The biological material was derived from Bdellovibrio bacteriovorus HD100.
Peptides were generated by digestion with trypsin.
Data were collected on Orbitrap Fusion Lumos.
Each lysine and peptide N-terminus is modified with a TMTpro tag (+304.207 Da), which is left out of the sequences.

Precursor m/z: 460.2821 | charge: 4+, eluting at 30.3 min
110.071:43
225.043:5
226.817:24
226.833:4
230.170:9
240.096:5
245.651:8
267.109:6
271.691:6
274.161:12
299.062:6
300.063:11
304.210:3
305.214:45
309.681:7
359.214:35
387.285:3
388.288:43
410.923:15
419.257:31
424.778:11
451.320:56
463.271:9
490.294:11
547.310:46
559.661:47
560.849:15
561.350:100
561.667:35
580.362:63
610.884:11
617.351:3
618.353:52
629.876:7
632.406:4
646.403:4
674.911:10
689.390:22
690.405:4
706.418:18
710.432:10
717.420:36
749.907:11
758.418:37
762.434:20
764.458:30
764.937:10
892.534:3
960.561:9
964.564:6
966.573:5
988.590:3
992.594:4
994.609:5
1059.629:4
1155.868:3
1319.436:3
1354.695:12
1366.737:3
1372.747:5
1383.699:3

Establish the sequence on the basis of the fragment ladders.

Precursor m/z 460.2821, charge 4+, neutral mass 1837.099 Da.

For the y series, read from the C-terminus and start from water plus a proton (19.018):
y1 451.320: +432.302 = K(+304.21)
y2 580.362: +129.042 = E
y3 717.420: +137.058 = H
Interval from the last y ion to the full peptide (MH+): 1120.69 = an unassigned stretch

b series from the N-terminal end, starting value H+ (1.007):
b1 419.257: +418.250 = N with the terminal +304.21
b2 490.294: +71.037 = A
b3 547.310: +57.016 = G
b4 618.353: +71.043 = A
b5 689.390: +71.037 = A

Given the precursor mass, the b ion at 689.390 and the y ion at 717.420 break bonds that are 432.30 apart: K(+304.21)

Answer: the peptide is NAGAAKHEK, with calculated mass 1837.099 Da.

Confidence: very high
Explained peaks:
* 110.071 = imm(H)
* 267.109 = internal HE
* 305.214 = intact tag
* 359.214 = y(3)^2+
* 419.257 = b(1)
* 451.320 = y(1)
* 463.271 = b(8)^3+
* 490.294 = b(2)
* 547.310 = b(3)
* 561.350 = b(6)^2+
* 580.362 = y(2)
* 610.884 = y(5)^2+
* 618.353 = b(4)
* 629.876 = b(7)^2+
* 632.406 = internal GAAK
* 646.403 = y(6)^2+
* 674.911 = y(7)^2+
* 689.390 = b(5)
* 710.432 = y(8)^2+
* 717.420 = y(3)